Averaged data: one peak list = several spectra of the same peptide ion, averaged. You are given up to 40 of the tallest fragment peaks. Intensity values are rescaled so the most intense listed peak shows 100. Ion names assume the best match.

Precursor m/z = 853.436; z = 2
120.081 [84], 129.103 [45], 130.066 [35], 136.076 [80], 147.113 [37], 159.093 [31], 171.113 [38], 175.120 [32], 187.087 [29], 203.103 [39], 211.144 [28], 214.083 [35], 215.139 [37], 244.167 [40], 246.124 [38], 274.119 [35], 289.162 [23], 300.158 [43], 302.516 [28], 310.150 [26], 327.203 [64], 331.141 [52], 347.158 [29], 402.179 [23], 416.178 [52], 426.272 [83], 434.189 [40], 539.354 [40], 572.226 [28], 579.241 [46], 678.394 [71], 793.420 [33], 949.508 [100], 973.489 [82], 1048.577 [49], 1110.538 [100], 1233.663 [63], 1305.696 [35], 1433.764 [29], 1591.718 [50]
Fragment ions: y1+ +R (175.120), y2+ +N (289.162), y5+ +YLI (678.394), y6+ +D (793.420), y8+ +GV (949.508), y9+ +V (1048.577), y11+ +GQ (1233.663), b2+ +SW (274.119), b3+ +G (331.141), b4+ +A (402.179), a2+ (246.124), imm Y (136.076), imm W (159.093)
Proposed peptide: SWGAAGQVGVDYLINR [99%]
PTMs: none | Chemical formula: C76H116N22O23 | Calculated mass: 1704.8584 Da | Share of listed intensity explained: 34% | Bond coverage: 10 of 15 | Protein match: Outer membrane protein W (ompW, P0A915) | Order taken from the database: S1-W2, G6-Q7, G9-V10, Y12-I14

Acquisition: Sample source (organism): Escherichia coli. Note that fragmentation was by HCD.